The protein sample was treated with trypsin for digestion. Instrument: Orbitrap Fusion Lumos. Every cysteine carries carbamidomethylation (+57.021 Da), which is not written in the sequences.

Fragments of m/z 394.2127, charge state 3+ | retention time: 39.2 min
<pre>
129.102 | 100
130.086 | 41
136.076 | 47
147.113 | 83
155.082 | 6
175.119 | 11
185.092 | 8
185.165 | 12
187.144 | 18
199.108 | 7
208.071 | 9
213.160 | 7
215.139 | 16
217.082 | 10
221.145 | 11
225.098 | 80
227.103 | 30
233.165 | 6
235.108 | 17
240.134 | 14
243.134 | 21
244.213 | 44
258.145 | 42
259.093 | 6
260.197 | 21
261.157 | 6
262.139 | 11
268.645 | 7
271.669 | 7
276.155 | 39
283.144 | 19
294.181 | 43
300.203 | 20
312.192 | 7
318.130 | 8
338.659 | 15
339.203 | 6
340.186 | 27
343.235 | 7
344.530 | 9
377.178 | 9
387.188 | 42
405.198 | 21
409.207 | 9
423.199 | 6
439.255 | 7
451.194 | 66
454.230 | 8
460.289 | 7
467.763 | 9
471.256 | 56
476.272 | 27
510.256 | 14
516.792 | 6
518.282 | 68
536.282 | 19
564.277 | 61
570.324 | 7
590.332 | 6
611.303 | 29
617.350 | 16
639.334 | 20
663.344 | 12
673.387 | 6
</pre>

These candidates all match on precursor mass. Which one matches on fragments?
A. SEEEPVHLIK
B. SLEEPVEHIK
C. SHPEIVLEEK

C, peptide SHPEIVLEEK. b and y ions matched to peaks: 4 for A, 2 for B and 9 for C.

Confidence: 99%
Explained peaks:
129.10 y1-H2O+
130.09 y1-NH3+
147.11 y1+
225.10 b2+
258.15 y2-H2O+
276.16 y2+
340.19 PEI internal
387.19 y3-H2O+
405.20 y3+
423.20 a4+
439.26 PEIV internal
451.19 b4+
518.28 y4+
536.28 a5+
564.28 b5+
617.35 y5+
663.34 b6+